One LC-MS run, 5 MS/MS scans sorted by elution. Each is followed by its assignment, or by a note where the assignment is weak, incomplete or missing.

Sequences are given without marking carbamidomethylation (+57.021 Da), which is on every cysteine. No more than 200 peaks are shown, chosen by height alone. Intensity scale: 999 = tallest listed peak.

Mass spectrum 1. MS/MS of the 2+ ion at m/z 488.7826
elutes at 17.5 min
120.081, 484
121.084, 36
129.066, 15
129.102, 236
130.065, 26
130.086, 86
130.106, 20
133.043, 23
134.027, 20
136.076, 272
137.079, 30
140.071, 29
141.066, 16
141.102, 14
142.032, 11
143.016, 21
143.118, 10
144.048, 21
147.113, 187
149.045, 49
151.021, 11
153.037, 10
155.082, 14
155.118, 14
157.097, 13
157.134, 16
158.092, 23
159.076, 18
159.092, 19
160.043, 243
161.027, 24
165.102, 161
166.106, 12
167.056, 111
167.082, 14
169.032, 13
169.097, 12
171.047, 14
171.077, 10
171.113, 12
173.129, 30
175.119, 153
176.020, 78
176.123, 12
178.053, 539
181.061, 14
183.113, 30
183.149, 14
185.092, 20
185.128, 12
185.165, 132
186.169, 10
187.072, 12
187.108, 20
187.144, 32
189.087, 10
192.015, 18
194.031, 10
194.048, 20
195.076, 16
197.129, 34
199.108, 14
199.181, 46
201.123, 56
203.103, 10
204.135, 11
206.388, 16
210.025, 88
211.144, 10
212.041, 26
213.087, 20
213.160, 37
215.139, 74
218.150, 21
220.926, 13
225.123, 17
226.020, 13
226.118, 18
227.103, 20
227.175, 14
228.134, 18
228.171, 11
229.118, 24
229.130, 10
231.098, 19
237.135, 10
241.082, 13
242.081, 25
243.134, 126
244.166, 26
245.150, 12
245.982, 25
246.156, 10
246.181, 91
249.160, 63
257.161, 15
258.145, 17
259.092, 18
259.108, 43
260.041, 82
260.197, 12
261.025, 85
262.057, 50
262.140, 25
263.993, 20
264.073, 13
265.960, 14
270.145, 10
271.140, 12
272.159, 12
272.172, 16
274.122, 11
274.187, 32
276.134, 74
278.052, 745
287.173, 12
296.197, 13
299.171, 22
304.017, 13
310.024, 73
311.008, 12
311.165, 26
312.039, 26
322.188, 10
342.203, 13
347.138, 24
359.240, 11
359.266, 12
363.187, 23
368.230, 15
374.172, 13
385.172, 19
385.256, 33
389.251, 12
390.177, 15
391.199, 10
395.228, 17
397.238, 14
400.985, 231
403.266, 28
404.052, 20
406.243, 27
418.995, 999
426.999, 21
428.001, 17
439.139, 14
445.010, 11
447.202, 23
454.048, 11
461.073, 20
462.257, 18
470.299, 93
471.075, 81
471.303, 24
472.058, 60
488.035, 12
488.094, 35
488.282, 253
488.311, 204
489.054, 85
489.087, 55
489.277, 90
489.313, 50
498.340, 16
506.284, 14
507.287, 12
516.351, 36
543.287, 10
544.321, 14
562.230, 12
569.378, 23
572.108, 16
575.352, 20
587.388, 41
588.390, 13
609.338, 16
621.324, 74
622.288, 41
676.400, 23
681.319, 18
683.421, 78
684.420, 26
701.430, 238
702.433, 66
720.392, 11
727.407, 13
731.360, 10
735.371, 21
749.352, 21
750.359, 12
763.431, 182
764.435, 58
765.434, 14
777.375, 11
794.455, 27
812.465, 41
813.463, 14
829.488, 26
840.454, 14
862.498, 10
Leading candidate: QFNVEVLK
ID confidence: 0.30
Could also be: none of these (prob. 0.70)
Neutral mass: 975.551 Da
Explained peaks:
- 120.081: F immonium
- 121.084: F immonium isotope
- 129.102: y1-H2O
- 130.086: y1-NH3
- 130.106: y1-H2O isotope
- 147.113: y1
- 259.108: b2-NH3
- 260.197: y2
- 276.134: b2
- 342.203: y6-H2O^2
- 359.266: y3
- 390.177: b3
- 470.299: y4-H2O
- 471.303: y4-H2O isotope
- 587.388: y5
- 588.390: y5 isotope
- 683.421: y6-H2O
- 684.420: y6-H2O isotope
- 701.430: y6
- 702.433: y6 isotope
Apparently also in the isolation window: ELLCVSEK, charge 2, m/z 489.25; its peaks: b2 243.134, y3 363.187, y4 462.257, y5 622.288, y6 735.371

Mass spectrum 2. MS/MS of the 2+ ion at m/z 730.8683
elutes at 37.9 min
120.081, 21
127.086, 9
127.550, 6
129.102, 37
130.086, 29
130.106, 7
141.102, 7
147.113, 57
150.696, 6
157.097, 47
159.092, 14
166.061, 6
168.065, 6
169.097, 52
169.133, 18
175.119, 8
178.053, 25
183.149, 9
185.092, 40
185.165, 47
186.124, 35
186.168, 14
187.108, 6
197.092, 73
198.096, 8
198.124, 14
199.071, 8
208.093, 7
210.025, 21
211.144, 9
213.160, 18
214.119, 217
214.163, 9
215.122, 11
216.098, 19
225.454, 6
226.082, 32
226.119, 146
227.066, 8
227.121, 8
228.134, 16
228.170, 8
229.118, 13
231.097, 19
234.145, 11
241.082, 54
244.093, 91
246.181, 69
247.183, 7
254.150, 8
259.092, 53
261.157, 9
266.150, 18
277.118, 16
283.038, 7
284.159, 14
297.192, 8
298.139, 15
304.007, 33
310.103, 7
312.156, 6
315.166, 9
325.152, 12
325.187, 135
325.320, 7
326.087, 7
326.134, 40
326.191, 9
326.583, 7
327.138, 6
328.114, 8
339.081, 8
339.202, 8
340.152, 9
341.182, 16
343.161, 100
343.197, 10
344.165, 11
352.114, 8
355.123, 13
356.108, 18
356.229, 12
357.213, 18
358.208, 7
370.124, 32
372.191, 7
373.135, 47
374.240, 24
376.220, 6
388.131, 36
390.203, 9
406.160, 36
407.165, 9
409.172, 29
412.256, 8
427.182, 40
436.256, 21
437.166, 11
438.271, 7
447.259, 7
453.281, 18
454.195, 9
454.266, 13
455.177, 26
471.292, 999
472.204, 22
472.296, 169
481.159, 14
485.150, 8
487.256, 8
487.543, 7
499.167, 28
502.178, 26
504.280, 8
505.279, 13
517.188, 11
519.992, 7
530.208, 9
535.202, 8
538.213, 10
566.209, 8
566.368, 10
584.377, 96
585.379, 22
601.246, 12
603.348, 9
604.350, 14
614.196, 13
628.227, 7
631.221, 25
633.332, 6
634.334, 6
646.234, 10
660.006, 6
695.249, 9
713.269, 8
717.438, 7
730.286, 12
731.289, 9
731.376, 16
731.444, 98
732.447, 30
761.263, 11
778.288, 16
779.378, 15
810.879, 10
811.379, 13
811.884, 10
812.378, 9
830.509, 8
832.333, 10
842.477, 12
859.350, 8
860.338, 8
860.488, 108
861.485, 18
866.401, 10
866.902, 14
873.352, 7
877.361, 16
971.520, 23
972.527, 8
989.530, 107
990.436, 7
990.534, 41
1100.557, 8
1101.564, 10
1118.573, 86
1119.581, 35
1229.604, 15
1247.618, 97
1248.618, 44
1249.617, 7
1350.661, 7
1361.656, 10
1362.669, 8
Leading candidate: VNEEEEFIPQVK
ID confidence: 0.99
Modifications: none; Neutral mass: 1459.722 Da; Order taken from the database: E6-F7
Explained peaks:
- 120.081: F immonium
- 129.102: y1-H2O
- 130.086: y1-NH3
- 130.106: y1-H2O isotope
- 147.113: y1
- 183.149: internal IP-CO
- 186.124: a2
- 197.092: b2-NH3
- 198.096: b2-NH3 isotope
- 198.124: internal PQ-CO
- 211.144: internal IP
- 214.119: b2
- 215.122: b2 isotope
- 216.098: internal NE-CO
- 226.082: internal NE-H2O
- 226.119: internal PQ
- 227.121: internal PQ isotope
- 228.134: internal QV
- 228.170: y2-H2O
- 231.097: internal EE-CO
- 241.082: internal EE-H2O
- 244.093: internal NE
- 246.181: y2
- 247.183: y2 isotope
- 259.092: internal EE
- 277.118: internal EF
- 315.166: a3
- 325.152: b3-H2O
- 325.187: internal PQV
- 326.134: b3-NH3
- 327.138: b3-NH3 isotope
- 339.202: internal IPQ
- 343.161: b3
- 344.165: b3 isotope
- 355.123: internal NEE-H2O
- 356.229: y3-H2O
- 357.213: y3-NH3
- 372.191: internal EFI-H2O
- 373.135: internal NEE
- 374.240: y3
- 390.203: internal EFI
- 406.160: internal EEF
- 407.165: internal EEF isotope
- 438.271: internal IPQV
- 453.281: y4-H2O
- 454.195: b4-H2O
- 454.266: y4-NH3
- 455.177: b4-NH3
- 471.292: y4
- 472.204: b4
- 472.296: y4 isotope
- 487.256: internal EFIP
- 502.178: internal NEEE
- 535.202: internal EEEF
- 584.377: y5
- 585.379: y5 isotope
- 601.246: b5
- 713.269: b6-NH3
- 842.477: y7-H2O
- 859.350: b7-H2O
- 860.338: b7-NH3
- 860.488: y7
- 861.485: y7 isotope
- 877.361: b7
- 971.520: y8-H2O
- 972.527: y8-H2O isotope
- 989.530: y8
- 990.436: b8
- 990.534: y8 isotope
- 1100.557: y9-H2O
- 1101.564: y9-H2O isotope
- 1118.573: y9
- 1119.581: y9 isotope
- 1229.604: y10-H2O
- 1247.618: y10
- 1248.618: y10 isotope
- 1249.617: y10 2nd isotope
- 1361.656: y11
- 1362.669: y11 isotope

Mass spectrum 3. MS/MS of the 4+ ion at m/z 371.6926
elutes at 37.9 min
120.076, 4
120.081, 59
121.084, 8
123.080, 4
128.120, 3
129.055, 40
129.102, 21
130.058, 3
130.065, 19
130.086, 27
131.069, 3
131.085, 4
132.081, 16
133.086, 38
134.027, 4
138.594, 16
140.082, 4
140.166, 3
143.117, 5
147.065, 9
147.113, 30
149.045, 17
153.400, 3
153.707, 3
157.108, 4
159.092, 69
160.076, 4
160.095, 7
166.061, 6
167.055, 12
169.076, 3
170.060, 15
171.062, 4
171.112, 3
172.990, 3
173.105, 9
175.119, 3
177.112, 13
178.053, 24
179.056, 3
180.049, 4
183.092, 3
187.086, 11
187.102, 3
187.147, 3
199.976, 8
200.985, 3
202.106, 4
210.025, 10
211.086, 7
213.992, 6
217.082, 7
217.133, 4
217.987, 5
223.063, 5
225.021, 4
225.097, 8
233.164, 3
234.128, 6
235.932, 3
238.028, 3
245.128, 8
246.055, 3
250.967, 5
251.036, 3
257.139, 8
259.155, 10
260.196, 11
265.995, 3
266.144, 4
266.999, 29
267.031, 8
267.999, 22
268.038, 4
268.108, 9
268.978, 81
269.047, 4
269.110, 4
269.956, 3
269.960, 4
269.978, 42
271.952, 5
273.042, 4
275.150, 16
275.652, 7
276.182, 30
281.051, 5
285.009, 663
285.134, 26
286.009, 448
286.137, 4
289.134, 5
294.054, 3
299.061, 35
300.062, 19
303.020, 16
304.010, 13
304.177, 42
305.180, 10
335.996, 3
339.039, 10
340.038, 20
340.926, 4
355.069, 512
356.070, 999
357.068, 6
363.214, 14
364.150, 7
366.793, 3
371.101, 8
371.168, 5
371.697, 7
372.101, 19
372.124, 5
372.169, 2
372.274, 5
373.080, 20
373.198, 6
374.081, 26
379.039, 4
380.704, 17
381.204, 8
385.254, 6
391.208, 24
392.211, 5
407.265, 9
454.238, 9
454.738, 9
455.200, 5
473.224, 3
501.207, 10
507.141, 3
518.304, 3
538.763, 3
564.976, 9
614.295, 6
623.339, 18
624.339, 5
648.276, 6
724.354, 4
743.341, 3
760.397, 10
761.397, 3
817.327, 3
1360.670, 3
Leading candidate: RFSWFHSEFLK
ID confidence: 0.90
Modifications: none; Neutral mass: 1482.741 Da; Order taken from the database: R1-F2, S7-E8
Explained peaks:
- 120.081: F immonium
- 121.084: F immonium isotope
- 129.102: y1-H2O
- 130.086: y1-NH3
- 147.113: y1
- 159.092: W immonium
- 160.095: W immonium isotope
- 187.102: b3-H2O^2
- 260.196: y2
- 276.182: a2
- 304.177: b2
- 305.180: b2 isotope
- 363.214: a3
- 380.704: y6^2
- 381.204: y6^2 isotope
- 391.208: b3
- 392.211: b3 isotope
- 407.265: y3
- 454.238: y7^2
- 454.738: y7^2 isotope
- 538.763: y8-NH3^2
- 623.339: y5
- 624.339: y5 isotope
- 724.354: b5
- 760.397: y6
- 761.397: y6 isotope

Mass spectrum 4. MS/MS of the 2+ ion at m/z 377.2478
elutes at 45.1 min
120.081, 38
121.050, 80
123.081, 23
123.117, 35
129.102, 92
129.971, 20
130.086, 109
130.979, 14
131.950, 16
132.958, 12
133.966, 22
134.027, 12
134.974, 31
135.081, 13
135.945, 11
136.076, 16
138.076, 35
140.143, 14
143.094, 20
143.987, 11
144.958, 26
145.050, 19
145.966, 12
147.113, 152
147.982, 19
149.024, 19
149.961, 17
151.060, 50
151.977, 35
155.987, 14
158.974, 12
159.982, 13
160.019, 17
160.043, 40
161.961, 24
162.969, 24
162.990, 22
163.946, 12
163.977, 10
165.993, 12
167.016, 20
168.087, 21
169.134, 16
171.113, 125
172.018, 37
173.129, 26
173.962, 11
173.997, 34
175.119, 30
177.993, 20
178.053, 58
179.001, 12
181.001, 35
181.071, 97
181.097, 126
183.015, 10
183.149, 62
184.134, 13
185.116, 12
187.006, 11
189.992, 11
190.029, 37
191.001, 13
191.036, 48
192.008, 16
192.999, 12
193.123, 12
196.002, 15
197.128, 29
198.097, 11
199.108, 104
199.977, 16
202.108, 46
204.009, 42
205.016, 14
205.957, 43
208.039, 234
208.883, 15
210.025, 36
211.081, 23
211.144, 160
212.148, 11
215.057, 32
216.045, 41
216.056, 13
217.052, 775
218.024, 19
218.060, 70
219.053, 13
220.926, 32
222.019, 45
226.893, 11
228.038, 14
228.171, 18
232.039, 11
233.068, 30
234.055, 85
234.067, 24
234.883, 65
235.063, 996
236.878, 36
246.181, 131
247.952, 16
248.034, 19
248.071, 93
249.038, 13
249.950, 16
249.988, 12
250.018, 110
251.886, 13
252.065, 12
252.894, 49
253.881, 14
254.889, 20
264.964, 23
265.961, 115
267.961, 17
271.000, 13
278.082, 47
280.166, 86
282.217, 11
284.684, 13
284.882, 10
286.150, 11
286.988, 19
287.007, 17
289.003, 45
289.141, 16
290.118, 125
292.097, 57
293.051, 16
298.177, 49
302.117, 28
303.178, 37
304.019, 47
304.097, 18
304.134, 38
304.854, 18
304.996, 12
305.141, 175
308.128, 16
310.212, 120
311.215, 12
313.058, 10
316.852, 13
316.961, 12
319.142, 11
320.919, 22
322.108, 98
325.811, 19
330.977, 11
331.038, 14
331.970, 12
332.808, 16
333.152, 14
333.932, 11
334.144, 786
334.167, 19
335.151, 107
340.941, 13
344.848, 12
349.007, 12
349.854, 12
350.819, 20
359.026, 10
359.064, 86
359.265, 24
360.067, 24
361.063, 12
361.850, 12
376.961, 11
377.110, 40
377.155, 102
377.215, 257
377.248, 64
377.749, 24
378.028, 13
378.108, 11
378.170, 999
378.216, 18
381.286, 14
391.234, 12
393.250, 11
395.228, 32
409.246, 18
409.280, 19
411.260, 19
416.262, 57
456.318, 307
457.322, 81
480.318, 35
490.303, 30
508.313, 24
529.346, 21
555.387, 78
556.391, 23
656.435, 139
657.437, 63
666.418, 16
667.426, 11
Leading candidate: TPVIPVK
ID confidence: 0.70
Could also be: PTVIPVK (prob. 0.25)
Two adjacent residues could be the other way round.
Neutral mass: 752.481 Da
Explained peaks (first sequence):
- 129.102: y1-H2O
- 130.086: y1-NH3
- 147.113: y1
- 171.113: a2
- 181.097: b2-H2O
- 199.108: b2
- 228.171: y2-H2O
- 246.181: y2
- 280.166: b3-H2O
- 298.177: b3
- 377.248: parent^2
- 377.749: parent^2 isotope
- 393.250: b4-H2O
- 411.260: b4
- 456.318: y4
- 457.322: y4 isotope
- 480.318: a5
- 490.303: b5-H2O
- 508.313: b5
- 555.387: y5
- 556.391: y5 isotope

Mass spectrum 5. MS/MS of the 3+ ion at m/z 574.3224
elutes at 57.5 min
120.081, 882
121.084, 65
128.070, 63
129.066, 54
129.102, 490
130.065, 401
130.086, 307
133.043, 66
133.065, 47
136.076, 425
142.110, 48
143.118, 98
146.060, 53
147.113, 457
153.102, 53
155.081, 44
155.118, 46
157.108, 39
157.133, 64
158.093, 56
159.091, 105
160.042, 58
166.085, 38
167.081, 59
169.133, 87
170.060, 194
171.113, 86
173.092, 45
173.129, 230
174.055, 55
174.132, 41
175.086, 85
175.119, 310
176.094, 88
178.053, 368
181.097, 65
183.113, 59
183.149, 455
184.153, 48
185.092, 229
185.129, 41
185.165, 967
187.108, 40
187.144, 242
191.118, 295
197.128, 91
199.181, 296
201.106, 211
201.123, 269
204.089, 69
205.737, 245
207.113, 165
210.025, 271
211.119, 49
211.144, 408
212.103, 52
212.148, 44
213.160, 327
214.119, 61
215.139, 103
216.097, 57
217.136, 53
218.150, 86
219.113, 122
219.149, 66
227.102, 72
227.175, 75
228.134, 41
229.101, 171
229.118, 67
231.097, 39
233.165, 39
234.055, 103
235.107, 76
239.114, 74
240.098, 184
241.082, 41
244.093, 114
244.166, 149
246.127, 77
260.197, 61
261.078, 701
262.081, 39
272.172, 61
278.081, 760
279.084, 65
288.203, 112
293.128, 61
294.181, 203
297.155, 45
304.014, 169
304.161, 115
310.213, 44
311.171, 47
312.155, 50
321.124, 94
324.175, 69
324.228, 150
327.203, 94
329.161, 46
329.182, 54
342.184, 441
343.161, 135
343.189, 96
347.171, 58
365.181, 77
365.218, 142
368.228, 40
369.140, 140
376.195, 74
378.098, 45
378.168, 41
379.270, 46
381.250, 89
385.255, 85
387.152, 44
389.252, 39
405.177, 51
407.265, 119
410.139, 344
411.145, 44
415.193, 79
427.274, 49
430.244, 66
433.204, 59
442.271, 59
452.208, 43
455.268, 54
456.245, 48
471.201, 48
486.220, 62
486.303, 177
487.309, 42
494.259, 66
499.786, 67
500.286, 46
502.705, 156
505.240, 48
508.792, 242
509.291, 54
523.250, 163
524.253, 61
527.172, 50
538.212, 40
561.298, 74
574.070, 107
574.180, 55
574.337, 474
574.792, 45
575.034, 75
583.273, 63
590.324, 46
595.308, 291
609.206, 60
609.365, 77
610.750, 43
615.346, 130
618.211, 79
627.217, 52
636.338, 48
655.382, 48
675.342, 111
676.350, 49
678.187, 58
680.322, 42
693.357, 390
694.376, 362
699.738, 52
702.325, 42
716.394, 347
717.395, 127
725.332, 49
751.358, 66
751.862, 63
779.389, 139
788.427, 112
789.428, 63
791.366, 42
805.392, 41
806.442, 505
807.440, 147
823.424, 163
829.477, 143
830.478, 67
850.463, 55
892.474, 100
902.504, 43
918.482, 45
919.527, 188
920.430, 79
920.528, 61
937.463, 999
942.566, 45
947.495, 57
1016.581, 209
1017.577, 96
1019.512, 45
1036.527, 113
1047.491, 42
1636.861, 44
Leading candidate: EQEVPPVIITETPLR
ID confidence: 0.90
Modifications: none; Neutral mass: 1719.945 Da; Order taken from the database: E1-E3
Explained peaks:
- 157.108: y1-H2O
- 158.093: y1-NH3
- 175.119: y1
- 240.098: b2-H2O
- 241.082: b2-NH3
- 288.203: y2
- 368.228: y3-NH3
- 369.140: b3-H2O
- 385.255: y3
- 387.152: b3
- 486.220: b4
- 486.303: y4
- 487.309: y4 isotope
- 583.273: b5
- 609.365: y11-H2O^2
- 615.346: y5
- 680.322: b6
- 716.394: y6
- 717.395: y6 isotope
- 779.389: b7
- 829.477: y7
- 830.478: y7 isotope
- 892.474: b8
- 942.566: y8

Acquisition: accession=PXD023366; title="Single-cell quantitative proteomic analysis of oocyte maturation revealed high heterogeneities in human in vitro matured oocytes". The biological material was derived from Homo sapiens. Single-cell label-free proteomics compared human oocytes at the germinal vesicle (immature) stage with metaphase II oocytes matured in vitro or in vivo, to describe protein changes during maturation and heterogeneity of in vitro matured oocytes. Several oocytes were often taken from the same donor. Protease: trypsin. Mass spectrometer Q Exactive HF, fragmentation HCD.